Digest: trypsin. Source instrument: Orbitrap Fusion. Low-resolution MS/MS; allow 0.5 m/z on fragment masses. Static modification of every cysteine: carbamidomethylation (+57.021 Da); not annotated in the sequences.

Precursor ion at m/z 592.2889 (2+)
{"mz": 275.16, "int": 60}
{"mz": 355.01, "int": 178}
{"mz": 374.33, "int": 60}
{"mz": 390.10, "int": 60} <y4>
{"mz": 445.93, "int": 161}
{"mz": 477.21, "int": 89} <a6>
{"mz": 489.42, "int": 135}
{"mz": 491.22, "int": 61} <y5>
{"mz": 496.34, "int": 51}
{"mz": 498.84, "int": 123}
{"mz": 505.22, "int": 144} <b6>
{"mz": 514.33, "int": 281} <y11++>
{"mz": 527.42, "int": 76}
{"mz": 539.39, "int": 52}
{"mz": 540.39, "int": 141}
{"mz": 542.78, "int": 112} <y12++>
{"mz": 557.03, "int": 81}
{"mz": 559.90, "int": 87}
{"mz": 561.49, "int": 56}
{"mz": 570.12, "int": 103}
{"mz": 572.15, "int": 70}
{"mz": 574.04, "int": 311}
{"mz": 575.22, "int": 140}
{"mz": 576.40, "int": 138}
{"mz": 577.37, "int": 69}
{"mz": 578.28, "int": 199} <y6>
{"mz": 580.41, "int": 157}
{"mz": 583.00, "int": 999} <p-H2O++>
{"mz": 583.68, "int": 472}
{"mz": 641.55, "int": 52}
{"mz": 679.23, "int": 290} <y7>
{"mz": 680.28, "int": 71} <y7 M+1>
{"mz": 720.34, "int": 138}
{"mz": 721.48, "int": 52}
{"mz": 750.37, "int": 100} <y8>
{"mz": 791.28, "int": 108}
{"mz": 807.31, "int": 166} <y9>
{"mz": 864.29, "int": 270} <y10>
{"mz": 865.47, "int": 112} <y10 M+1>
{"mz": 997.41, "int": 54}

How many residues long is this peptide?
Number of residues: 13.

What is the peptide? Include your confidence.
VGYGGATSTGASR - confident, 99%